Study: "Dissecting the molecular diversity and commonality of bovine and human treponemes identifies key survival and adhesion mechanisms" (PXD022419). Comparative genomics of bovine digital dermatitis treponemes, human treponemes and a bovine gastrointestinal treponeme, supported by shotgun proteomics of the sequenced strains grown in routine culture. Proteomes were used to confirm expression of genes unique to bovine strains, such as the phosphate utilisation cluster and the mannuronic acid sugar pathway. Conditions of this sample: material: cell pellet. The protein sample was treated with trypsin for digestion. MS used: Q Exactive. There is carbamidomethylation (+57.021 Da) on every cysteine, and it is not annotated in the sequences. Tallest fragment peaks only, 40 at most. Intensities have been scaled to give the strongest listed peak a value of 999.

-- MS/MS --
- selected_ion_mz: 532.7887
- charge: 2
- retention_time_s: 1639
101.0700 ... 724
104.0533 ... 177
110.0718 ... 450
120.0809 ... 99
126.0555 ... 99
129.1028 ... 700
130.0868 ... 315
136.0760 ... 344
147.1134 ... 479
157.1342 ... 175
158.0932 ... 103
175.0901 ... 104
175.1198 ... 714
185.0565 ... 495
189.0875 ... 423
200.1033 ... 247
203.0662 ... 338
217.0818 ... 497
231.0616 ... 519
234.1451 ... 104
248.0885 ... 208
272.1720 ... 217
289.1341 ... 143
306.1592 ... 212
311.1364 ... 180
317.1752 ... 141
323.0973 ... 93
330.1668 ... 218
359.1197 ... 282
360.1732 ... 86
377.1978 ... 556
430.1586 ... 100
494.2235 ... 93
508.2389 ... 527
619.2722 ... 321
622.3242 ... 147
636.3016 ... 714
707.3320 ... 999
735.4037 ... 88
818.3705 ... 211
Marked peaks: 129.1028 y1-H2O, 217.0818 b2, 147.1134 y1, 189.0875 a2, 130.0868 y1-NH3, 330.1668 b3, 104.0533 imm(M), 622.3242 y5, 234.1451 y2, 494.2235 y4, 735.4037 y6
Ranking:
1. SELIKEMSK [0.99]
Chemical formula: C45H81N11O16S | Theoretical neutral mass: 1063.5583 Da | Precursor mass error: +4.2 ppm | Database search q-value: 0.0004 | Source protein: Phospho-sugar mutase (pgcA, A0A0B7H150) | Protein positions: 226-234 | Precursor neutral mass: 1063.563 Da
Probable co-eluting peptide: DDQAQMAMR [z=2] - 175.1198 y1, 231.0616 b2, 306.1592 y2, 359.1197 b3, 377.1978 y3, 430.1586 b4, 508.2389 y4, 707.3320 y6